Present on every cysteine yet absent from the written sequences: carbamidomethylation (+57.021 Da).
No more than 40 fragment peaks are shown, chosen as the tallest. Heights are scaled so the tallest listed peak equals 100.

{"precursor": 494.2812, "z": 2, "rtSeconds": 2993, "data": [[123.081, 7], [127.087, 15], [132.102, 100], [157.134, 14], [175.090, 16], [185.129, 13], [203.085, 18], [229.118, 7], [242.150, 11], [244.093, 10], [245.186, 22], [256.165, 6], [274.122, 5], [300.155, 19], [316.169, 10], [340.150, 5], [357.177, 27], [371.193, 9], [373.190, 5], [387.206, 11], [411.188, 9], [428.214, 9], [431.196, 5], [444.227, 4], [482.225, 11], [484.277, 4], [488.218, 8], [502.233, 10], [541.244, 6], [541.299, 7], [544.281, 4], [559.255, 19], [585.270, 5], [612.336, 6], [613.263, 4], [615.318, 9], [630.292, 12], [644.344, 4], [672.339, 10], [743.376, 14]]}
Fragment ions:
- y1 +L, 132.102
- y2 +I, 245.186
- b2 +AM, 203.085
- b3 +L, 316.169
- b4 +Q, 444.227
- b5 +D, 559.255
- b6 +I, 672.339
- b7 +A, 743.376
- b5-H2O, 541.244
- a2, 175.090
- a6, 644.344
- int. IA-CO, 157.134
- int. IA, 185.129
- int. DI, 229.118
- int. LQ, 242.150
- int. QD, 244.093
- int. DIA, 300.155
- int. LQD, 357.177
- int. MLQ, 373.190
- int. QDIA, 428.214
- int. MLQD, 488.218
Top hit: AMLQDIAIL
Est. probability: 99%
PTMs: none; Error: +0.8 ppm; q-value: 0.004; Precursor neutral mass: 986.548 Da; Termini: one end was not made by the enzyme

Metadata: The analysed material came from Legionella pneumophila. Digested with trypsin. Acquisition: HCD on Q Exactive.